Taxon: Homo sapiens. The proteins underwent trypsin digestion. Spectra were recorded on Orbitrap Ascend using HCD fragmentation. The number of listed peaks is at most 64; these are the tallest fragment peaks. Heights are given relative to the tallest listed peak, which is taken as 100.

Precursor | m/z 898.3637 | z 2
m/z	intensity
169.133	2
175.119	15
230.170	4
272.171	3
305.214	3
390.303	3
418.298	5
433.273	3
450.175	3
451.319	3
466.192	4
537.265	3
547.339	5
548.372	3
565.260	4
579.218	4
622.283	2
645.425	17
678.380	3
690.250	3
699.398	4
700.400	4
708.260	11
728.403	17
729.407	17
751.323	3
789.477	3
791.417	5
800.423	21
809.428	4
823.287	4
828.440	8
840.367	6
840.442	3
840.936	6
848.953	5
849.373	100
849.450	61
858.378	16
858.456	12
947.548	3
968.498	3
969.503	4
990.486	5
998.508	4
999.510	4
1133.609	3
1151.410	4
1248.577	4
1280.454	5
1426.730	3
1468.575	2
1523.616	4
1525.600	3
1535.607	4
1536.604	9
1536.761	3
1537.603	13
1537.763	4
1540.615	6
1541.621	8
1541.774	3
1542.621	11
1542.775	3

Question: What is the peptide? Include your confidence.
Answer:
1. (+304.21)-LEMQS(+79.97)DEEC(+57.02)DR, probability 0.99

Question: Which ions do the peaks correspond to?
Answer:
y1 175.119
whole tag 305.214
a1 390.303
b1 418.298
y3 450.175
b2 547.339
y4 579.218
b3 678.380
y5-H2O 690.250
y5 708.260
y6 823.287
prec-H3PO4++ 849.373
b6-H3PO4 990.486
y9-H3PO4 1151.410
b8-H3PO4 1248.577
y10-H3PO4 1280.454
b10-H3PO4 1523.616

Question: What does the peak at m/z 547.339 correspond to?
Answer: That's b2 at m/z 547.339, in other words the first 2 residues (LE), charge 1+.

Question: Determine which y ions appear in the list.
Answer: y1, y3, y4, y5 and y6.

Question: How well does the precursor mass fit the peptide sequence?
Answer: The calculated value is m/z 898.3636, and the resulting error is +0.1 ppm.

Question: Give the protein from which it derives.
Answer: Zinc finger protein Helios (IKZF2, Q9UKS7), residues 52 to 62.